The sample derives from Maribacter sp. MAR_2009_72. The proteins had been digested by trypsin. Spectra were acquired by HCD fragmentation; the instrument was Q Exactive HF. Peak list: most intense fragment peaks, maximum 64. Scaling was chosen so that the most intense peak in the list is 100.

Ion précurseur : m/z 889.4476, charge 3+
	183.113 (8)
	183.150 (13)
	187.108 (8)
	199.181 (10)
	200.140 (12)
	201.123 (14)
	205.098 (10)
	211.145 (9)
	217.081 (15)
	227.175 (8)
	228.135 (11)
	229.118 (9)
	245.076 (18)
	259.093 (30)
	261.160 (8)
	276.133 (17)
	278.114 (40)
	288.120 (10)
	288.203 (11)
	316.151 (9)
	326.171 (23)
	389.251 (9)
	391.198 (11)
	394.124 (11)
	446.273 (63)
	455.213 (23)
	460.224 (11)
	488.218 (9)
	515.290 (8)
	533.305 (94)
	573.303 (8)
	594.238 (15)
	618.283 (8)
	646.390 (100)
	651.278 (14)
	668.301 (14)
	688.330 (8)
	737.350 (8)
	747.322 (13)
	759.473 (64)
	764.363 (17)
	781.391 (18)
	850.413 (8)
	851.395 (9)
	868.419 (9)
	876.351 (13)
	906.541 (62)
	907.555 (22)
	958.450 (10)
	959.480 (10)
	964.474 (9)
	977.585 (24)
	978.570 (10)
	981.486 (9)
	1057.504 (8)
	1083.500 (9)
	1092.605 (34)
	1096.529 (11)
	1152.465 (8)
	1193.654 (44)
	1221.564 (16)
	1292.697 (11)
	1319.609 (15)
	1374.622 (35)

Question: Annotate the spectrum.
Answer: 646.390 (y6+) | 533.305 (y5+) | 759.473 (y7+) | 446.273 (y4+) | 906.541 (y8+) | 1193.654 (y11+) | 278.114 (b2+) | 1374.622 (b12+) | 1092.605 (y10+) | 977.585 (y9+) | 781.391 (b7+) | 764.363 (b7-NH3+) | 217.081 (int. TD) | 201.123 (int. LS) | 668.301 (b6+) | 651.278 (b6-NH3+) | 200.140 (int. NI-CO) | 1096.529 (b10+) | 228.135 (int. NI) | 394.124 (int. DYD) | 288.203 (y2+) | 391.198 (b3+) | 199.181 (int. LL-CO) | 288.120 (int. TDA) | 964.474 (b9-NH3+) | 488.218 (b5-NH3+) | 316.151 (int. SLD) | 389.251 (y3+) | 868.419 (b8+) | 229.118 (int. LD) | 851.395 (b8-NH3+) | 515.290 (y5-H2O+) | 183.113 (int. LS-H2O) | 227.175 (int. LL) | 850.413 (b8-H2O+) | 261.160 (int. FL)

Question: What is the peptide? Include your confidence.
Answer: YNIGGYLSLDYDVTDAFLLSGTIR, probability 99%

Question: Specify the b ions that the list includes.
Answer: b2, b3, b6, b7, b8, b10 and b12.